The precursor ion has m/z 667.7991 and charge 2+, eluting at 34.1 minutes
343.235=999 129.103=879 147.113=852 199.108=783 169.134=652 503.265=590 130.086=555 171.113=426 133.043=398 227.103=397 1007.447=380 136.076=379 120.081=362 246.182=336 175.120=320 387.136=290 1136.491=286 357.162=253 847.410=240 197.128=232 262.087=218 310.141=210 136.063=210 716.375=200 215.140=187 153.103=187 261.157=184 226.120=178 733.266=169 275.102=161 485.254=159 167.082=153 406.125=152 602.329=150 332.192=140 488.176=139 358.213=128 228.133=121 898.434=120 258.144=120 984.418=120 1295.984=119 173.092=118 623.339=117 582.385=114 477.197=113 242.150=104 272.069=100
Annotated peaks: 147.113 = y1 +K; 246.182 = y2 +V; 343.235 = y3 +P; 503.265 = y4 +C(+57.02); 602.329 = y5 +V; 716.375 = y6 +N; 847.410 = y7 +M; 1007.447 = y8 +C(+57.02); 1136.491 = y9 +E; 199.108 = b2 +TP; 488.176 = b4 +EC(+57.02); 733.266 = b6 +MN; 129.103 = y1-18; 130.086 = y1-17; 485.254 = y4-18; 310.141 = b3-18; 171.113 = a2; 169.134 = internal-PV-28; 197.128 = internal-PV; 227.103 = internal-PE; 357.162 = internal-VC(+57.02)P; 387.136 = internal-PEC(+57.02); 133.043 = imm. C(cam)
Proposed sequence: TPEC(+57.02)MNVC(+57.02)PVK
ID confidence: almost certain
Formula: C54H91N15O18S3 | Calculated mass: 1333.5829 Da | Mass error: +0.6 ppm | Intensity explained: 69% | Bond coverage: 9 of 10 | Protein: Oxidoreductase, Fe-S subunit (PMI0070, B4EU07) | Protein positions: 129-139 | Taxon: Proteus mirabilis | Precursor neutral mass: 1333.584 Da | Stretches of unproven order: T1-P2

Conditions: Organisms in this study: Candida albicans and Proteus mirabilis HI4320. Sample details: strain: HI4320; medium: KBM cell culture medium; treatment: none (unconditioned medium); time: 5 h. Proteolysis: trypsin. MS used: Q Exactive HF.